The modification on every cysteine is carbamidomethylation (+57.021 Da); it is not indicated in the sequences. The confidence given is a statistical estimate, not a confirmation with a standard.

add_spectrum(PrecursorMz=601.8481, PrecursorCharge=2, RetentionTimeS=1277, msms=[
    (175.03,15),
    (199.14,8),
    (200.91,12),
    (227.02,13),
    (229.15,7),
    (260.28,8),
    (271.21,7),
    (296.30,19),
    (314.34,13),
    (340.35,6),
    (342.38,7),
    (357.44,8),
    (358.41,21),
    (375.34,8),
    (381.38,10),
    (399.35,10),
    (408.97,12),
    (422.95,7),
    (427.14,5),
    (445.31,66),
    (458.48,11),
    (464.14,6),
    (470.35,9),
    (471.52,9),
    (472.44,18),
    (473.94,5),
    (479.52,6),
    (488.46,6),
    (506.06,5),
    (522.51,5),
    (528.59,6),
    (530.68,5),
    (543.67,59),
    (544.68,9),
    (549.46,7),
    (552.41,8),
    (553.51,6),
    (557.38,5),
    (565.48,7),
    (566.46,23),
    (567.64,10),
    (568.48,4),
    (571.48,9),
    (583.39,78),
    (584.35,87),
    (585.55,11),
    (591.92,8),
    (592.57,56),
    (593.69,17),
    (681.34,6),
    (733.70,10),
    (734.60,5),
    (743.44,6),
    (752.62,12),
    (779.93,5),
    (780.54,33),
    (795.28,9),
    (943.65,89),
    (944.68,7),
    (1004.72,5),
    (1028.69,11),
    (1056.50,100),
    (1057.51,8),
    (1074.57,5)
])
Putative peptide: VVDRPNVYIK
Confidence: 99%
PTMs: none
Formula: C55H91N15O15
Calculated mass: 1201.6819 Da
Mass error: -0.2 ppm
Bonds covered: 8 of 9
Precursor neutral mass: 1201.682 Da
Order not shown by the fragments: P5-N6
Fragment matches: y(2) = 260.28; y(4) = 522.51; y(6) = 733.70; y(7)++ = 445.31; y(8) = 1004.72; y(9)++ = 552.41; b(2) = 199.14; b(3) = 314.34; b(4) = 470.35; b(6) = 681.34; b(7) = 780.54; b(8) = 943.65; b(8)++ = 472.44; b(9) = 1056.50; y(9)-H2O++ = 543.67; b(3)-H2O = 296.30; b(5)-H2O = 549.46; a(7) = 752.62; a(9) = 1028.69; p-H2O++ = 592.57; y(6) 13C = 734.60; b(8) 13C = 944.68; b(9) 13C = 1057.51

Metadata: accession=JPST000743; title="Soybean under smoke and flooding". Conditions of this sample: organism: Glycine max. Enzyme used for proteolysis: trypsin. The data come from LTQ Orbitrap. Fragments were measured at unit resolution, so match them within 0.5 m/z.